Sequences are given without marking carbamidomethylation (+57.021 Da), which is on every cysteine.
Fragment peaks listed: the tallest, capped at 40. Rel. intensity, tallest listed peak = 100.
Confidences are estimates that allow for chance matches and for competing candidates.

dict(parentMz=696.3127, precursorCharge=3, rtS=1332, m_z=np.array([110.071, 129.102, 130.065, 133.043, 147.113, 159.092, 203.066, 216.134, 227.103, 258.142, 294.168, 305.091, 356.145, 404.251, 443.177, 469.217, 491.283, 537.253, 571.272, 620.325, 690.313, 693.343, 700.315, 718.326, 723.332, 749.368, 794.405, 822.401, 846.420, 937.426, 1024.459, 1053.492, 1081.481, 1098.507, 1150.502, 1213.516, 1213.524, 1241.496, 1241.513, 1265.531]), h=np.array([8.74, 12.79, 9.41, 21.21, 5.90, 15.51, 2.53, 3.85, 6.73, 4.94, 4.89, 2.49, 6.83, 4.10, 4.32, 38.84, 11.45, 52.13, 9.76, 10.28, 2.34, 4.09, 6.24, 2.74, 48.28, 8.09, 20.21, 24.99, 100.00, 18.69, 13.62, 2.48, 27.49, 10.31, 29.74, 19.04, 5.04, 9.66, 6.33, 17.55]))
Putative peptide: HRQDWVDSGCPEESKEK, probability 0.99
Calculated monoisotopic mass: 2085.9174 Da
Bonds covered: 13 of 16
Protein's organism: Homo sapiens
Neutral mass: 2085.916 Da
Order taken from the database: H1-R2, Q3-D4, K15-E16
Marked peaks:
  110.071 Imm-H
  129.102 y1-H2O
  133.043 Imm-C(cam)
  147.113 y1
  159.092 Imm-W
  203.066 DS internal
  216.134 SK internal
  227.103 PE internal
  258.142 y2-H2O
  294.168 b2
  305.091 SGC internal
  356.145 PEE internal
  404.251 y3
  443.177 PEES internal
  469.217 b7++
  491.283 y4
  537.253 b4
  571.272 PEESK internal
  620.325 y5
  690.313 precursor-H2O+++
  700.315 PEESKE internal
  723.332 b5
  749.368 y6
  794.405 a6
  822.401 b6
  846.420 y7
  937.426 b7
  1024.459 b8
  1053.492 a9
  1081.481 b9
  1150.502 y10
  1213.516 a10
  1241.513 b10
  1265.531 y11

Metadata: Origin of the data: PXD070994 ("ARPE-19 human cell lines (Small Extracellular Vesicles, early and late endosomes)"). This one is from Homo sapiens. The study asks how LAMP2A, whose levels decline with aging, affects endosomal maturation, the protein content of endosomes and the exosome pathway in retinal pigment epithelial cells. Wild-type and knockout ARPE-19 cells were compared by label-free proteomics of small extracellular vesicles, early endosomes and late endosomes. Recorded for this sample: strain: ARPE-19; material: late endosomes; genotype: wild type. Enzymatic digestion was performed using trypsin. Acquired on Q Exactive HF.